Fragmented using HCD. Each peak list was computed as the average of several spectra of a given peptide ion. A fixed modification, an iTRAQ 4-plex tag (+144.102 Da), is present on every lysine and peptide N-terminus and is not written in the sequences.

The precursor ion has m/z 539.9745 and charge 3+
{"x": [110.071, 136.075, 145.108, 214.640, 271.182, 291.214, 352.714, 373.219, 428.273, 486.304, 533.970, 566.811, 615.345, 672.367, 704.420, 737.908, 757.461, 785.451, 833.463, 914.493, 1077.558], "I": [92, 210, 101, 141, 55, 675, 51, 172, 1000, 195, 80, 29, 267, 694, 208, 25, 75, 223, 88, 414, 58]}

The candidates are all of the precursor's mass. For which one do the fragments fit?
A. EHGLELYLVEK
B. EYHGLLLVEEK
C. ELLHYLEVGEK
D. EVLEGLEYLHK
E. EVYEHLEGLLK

Answer: D, EVLEGLEYLHK.

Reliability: 0.99
Peak identities:
m/z 110.07: Imm-H
m/z 136.08: Imm-Y
m/z 145.11: intact tag
m/z 214.64: y2^2
m/z 271.18: y3^2
m/z 291.21: y1
m/z 352.71: y4^2
m/z 373.22: b2
m/z 428.27: y2
m/z 486.30: b3
m/z 533.97: parent-H2O^3
m/z 566.81: y8^2
m/z 615.35: b4
m/z 672.37: b5
m/z 704.42: y4
m/z 757.46: a6
m/z 785.45: b6
m/z 833.46: y5
m/z 914.49: b7
m/z 1077.56: b8